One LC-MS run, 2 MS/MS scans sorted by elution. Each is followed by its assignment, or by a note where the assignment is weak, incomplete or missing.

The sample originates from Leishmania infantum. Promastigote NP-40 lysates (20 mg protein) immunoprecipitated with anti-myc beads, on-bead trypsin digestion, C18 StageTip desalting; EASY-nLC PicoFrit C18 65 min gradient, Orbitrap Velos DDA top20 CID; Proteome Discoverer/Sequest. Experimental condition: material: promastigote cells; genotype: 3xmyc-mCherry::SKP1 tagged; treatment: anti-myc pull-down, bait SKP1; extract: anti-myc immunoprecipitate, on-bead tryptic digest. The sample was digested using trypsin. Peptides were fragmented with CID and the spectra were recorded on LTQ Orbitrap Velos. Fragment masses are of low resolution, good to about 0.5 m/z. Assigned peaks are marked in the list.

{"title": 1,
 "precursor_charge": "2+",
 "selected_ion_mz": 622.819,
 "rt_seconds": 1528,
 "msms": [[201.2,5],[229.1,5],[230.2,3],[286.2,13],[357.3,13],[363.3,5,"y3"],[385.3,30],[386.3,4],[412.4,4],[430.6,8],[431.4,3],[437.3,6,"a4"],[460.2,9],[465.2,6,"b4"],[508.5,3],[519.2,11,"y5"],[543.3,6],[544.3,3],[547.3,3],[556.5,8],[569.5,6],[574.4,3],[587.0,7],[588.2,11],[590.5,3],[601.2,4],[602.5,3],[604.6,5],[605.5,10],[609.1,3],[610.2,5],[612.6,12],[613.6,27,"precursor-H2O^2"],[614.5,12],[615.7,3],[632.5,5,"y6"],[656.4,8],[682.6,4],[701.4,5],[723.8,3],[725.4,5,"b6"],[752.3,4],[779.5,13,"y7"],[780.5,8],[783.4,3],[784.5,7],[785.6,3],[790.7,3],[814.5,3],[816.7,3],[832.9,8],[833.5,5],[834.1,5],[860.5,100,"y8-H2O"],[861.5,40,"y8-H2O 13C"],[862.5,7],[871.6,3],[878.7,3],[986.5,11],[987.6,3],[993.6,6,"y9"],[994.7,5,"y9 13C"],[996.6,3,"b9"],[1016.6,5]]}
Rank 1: YSDVFLGVDTK as its M+1 isotope
Confidence: 99%
Calculated mass: 1242.6132 Da

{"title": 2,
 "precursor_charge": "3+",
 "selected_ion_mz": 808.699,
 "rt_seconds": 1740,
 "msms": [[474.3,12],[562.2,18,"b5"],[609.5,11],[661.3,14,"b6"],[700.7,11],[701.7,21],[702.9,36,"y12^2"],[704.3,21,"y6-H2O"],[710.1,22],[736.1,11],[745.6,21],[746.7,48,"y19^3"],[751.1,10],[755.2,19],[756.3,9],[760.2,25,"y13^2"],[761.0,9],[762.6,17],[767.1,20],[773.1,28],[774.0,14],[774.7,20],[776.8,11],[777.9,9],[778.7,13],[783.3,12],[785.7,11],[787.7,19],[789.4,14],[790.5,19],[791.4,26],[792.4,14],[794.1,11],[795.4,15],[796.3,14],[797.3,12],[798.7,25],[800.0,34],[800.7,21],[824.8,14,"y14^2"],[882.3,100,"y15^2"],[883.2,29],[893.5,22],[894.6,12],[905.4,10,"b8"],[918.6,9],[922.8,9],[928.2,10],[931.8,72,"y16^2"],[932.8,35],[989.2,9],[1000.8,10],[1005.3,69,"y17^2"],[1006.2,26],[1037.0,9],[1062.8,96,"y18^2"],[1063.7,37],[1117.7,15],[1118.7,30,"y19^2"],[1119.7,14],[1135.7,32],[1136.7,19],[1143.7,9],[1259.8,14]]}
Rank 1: DALDFVDENPNADREEFEAAR as its M+1 isotope
Confidence: 75%
Alternative assignments: DALDFVDEN[Deamidated]PNADREEFEAAR (confidence 10%)